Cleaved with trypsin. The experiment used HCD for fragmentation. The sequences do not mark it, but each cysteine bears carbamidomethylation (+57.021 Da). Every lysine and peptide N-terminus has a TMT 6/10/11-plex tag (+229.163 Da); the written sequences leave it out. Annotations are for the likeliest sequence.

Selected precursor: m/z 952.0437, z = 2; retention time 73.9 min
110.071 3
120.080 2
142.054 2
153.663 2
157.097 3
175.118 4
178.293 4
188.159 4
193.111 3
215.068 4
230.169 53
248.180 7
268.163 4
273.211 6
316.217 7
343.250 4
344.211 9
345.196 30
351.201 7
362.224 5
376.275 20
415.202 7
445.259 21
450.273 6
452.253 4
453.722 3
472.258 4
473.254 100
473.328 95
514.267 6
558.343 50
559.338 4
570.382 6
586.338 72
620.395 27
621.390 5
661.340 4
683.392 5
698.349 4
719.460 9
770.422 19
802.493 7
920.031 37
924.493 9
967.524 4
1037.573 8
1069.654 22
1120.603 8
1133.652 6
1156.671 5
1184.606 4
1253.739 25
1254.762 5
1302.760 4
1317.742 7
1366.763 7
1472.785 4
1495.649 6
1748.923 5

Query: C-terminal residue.
Lysine, written K.

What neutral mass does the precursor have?
Evaluating 2 × (m/z − 1.00728) gives 1902.073 Da.

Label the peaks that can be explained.
- 376.275: y1 +K
- 473.328: y2 +P
- 620.395: y3 +F
- 719.460: y4 +V
- 1133.652: y8
- 1317.742: y10 +PS
- 345.196: b1 +D
- 473.254: b2 +Q
- 586.338: b3 +I
- 683.392: b4 +P
- 770.422: b5 +S
- 924.493: b7 +PG
- 1037.573: b8 +L
- 1184.606: b9 +M(ox)
- 1069.654: y8-CH4SO
- 1253.739: y10-CH4SO
- 445.259: a2
- 558.343: a3
- 268.163: internal-PGL
- 415.202: internal-PGLM(ox)
- 514.267: internal-PGLM(ox)V
- 661.340: internal-PGLM(ox)VF
- 120.080: imm F
- 230.169: cleaved tag

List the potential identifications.
DQIPSPGLM(ox)VFPK
Conf.: 99%
Not ruled out: n/a

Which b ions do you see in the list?
b1, b2, b3, b4, b5, b7, b8 and b9.